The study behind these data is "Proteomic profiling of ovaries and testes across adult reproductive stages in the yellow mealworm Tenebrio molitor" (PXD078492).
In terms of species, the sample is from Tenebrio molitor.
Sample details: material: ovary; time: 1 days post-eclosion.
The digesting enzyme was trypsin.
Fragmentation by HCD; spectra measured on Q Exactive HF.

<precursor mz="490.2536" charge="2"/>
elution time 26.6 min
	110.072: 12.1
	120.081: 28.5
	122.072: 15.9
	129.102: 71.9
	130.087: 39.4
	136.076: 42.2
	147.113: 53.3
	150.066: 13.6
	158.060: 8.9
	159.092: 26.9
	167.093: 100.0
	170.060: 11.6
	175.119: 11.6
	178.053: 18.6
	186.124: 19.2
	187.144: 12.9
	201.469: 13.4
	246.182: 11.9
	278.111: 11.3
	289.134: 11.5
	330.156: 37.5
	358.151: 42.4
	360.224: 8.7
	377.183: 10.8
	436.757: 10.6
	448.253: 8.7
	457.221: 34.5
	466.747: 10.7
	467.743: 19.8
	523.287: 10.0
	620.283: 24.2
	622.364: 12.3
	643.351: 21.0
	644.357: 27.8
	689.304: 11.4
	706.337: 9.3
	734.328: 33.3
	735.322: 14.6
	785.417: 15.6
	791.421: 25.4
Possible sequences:
  H[+57.0215]YVYNVK, 50%
  [+57.0215]-HYVYNVK, 40%
Too few site-determining ions to place the modification firmly.
Annotation, assuming the first: [(147.113, "y1"), (246.182, "y2"), (360.224, "y3"), (523.287, "y4"), (622.364, "y5"), (785.417, "y6"), (358.151, "b2"), (457.221, "b3"), (620.283, "b4"), (734.328, "b5"), (129.102, "y1-18"), (130.087, "y1-17"), (167.093, "a1"), (330.156, "a2"), (278.111, "int YN"), (377.183, "int VYN"), (110.072, "imm. H"), (136.076, "imm. Y")]